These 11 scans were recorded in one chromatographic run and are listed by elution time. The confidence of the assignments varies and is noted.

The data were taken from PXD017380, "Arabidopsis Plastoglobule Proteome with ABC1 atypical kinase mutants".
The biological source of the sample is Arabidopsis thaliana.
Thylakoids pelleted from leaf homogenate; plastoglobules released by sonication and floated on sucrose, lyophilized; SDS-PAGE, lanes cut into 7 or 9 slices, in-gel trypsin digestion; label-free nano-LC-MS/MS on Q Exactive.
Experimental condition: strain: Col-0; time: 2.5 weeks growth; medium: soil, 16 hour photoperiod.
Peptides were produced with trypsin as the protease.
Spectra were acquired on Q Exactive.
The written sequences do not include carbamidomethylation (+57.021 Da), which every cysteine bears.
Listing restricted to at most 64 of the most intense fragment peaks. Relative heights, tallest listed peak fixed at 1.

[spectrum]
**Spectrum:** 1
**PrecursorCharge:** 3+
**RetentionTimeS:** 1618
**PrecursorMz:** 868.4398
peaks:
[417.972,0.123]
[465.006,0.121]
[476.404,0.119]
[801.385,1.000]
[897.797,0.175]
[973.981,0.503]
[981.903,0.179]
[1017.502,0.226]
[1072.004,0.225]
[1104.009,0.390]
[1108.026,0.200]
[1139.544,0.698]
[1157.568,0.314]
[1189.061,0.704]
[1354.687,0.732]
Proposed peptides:
* IIVACSSAGTM[Oxidation]K[Methyl]PTQNLPEGQQSR [unlikely]
Annotated peaks: 801.385 y7 | 1104.009 y20(2+) | 1139.544 y21(2+) | 1189.061 y22(2+) | 1354.687 y12

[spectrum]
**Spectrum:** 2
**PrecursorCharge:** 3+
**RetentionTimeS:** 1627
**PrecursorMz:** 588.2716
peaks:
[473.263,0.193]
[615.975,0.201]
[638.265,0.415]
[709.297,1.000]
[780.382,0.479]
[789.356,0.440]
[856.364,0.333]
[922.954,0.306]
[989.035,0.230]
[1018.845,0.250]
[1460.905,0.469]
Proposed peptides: no peptide assigned

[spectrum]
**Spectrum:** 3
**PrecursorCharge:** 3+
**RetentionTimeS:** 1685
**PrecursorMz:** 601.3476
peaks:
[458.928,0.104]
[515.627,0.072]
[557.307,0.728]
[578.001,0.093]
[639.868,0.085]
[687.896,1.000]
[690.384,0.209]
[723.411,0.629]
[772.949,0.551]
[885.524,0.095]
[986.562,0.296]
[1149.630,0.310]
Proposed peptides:
* ASVVAPKYTSIKPLGDR [probable]
Annotated peaks: 557.307 y5 | 687.896 y12(2+) | 690.384 internal PKYTSI | 723.411 y13(2+) | 772.949 y14(2+) | 885.524 y8 | 986.562 y9 | 1149.630 y10

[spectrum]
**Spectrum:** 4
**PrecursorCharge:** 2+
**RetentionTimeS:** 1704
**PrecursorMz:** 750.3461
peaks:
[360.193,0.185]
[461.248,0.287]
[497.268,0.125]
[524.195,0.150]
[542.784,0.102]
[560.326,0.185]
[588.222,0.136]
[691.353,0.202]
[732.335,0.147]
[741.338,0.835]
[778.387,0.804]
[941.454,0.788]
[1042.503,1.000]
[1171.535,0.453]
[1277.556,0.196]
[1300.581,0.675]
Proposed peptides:
* QAEETYSMVTANR [confident]
Annotated peaks: 360.193 y3 | 461.248 y4 | 560.326 y5 | 691.353 y6 | 741.338 precursor-H2O(2+) | 778.387 y7 | 941.454 y8 | 1042.503 y9 | 1171.535 y10 | 1300.581 y11

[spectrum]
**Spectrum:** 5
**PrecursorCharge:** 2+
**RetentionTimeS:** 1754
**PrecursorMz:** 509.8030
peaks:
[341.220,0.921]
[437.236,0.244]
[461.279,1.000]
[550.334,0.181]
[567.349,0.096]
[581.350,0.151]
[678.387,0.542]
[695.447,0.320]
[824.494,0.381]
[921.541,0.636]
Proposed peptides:
* PPELIQPPK [confident]
Annotated peaks: 341.220 y3 | 437.236 b4 | 461.279 y8(2+) | 550.334 b5 | 678.387 b6 | 695.447 y6 | 824.494 y7 | 921.541 y8

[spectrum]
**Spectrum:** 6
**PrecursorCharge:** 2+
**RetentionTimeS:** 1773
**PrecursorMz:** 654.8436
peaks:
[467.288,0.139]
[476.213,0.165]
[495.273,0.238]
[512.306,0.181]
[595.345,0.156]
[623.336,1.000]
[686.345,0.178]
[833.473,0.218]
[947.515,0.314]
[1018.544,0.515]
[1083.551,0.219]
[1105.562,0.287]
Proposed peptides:
* IMIHQPLGGASGQ [confident]
Annotated peaks: 476.213 y6 | 495.273 b4 | 623.336 b5 | 686.345 y8 | 833.473 b7 | 947.515 b9 | 1018.544 b10 | 1105.562 b11

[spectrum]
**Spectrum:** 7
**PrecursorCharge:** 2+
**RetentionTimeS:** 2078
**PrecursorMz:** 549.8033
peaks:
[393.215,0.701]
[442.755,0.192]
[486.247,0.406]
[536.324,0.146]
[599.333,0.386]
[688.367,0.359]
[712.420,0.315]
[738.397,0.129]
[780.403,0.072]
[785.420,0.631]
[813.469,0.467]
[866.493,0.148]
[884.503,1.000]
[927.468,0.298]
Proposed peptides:
* DVATILHW[Oxidation]K [possible]
* DVATILH[Oxidation]WK [unlikely]
These differ only in where the modification sits.
Annotated peaks under the best match: 442.755 y7(2+) | 486.247 y3 | 599.333 y4 | 712.420 y5 | 813.469 y6 | 866.493 y7-H2O | 884.503 y7

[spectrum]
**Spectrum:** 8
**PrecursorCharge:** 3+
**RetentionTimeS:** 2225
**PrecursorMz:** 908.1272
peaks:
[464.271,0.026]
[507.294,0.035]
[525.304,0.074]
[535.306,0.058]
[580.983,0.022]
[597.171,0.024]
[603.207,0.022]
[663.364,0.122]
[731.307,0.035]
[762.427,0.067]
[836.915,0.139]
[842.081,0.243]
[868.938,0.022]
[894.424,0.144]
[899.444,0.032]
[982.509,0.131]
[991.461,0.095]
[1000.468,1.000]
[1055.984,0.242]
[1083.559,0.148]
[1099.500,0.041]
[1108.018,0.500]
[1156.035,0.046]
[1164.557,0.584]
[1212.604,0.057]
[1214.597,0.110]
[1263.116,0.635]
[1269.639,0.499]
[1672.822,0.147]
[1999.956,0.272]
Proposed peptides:
* VVPVLSQPDDGW[Dioxidation]KGETGYVQAAFAR [probable]
Annotated peaks: 464.271 y4 | 525.304 internal PVLSQ | 535.306 y5 | 603.207 internal PDDGW[Dioxidation] | 663.364 y6 | 731.307 internal PDDGW[Dioxidation]K | 762.427 y7 | 836.915 y15(2+) | 842.081 y23(3+) | 894.424 y16(2+) | 899.444 b17(2+) | 982.509 y9 | 991.461 y18-H2O(2+) | 1000.468 y18(2+) | 1055.984 y19-NH3(2+) | 1083.559 y10 | 1099.500 y20-NH3(2+) | 1108.018 y20(2+) | 1156.035 y21-NH3(2+) | 1164.557 y21(2+) | 1212.604 y11 | 1269.639 y12 | 1672.822 y15 | 1999.956 y18

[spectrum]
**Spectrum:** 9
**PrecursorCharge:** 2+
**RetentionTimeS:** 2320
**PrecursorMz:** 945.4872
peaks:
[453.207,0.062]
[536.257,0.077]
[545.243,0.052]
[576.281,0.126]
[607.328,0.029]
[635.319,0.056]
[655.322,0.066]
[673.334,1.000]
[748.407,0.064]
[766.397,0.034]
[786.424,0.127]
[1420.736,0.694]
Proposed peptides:
* AGNVQPYQFVLPPNW[Dioxidation]K [unlikely]
Annotated peaks: 453.207 b5-NH3 | 576.281 y4 | 635.319 internal PYQFV | 673.334 y5 | 748.407 internal PYQFVL | 766.397 y12-NH3(2+) | 786.424 y6 | 1420.736 y11

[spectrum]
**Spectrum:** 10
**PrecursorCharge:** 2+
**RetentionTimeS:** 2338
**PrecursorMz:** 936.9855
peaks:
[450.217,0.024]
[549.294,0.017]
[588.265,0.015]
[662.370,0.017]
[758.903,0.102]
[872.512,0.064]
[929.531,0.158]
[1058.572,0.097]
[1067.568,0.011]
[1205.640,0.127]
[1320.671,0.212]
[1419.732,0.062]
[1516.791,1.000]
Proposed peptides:
* GEAVPVDFEGPILVCTR[Methyl] [probable]
Annotated peaks: 450.217 y3 | 662.370 y5 | 758.903 y13(2+) | 872.512 y7 | 929.531 y8 | 1058.572 y9 | 1205.640 y10 | 1320.671 y11 | 1419.732 y12 | 1516.791 y13

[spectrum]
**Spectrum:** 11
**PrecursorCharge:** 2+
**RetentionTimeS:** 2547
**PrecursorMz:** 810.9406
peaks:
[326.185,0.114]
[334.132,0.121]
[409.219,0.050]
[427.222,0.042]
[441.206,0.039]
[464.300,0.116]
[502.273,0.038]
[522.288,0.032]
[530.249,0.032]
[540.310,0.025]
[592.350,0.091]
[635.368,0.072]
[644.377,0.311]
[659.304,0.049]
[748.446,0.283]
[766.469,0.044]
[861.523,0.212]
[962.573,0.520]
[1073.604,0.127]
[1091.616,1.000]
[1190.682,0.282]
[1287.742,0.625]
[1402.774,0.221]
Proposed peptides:
* AFDPVETIK[Formyl]QGFIK [probable]
Annotated peaks: 427.222 internal PVET | 540.310 internal PVETI | 592.350 y5 | 635.368 y11-H2O(2+) | 644.377 y11(2+) | 659.304 b6 | 748.446 y6 | 861.523 y7 | 962.573 y8 | 1073.604 y9-H2O | 1091.616 y9 | 1190.682 y10 | 1287.742 y11 | 1402.774 y12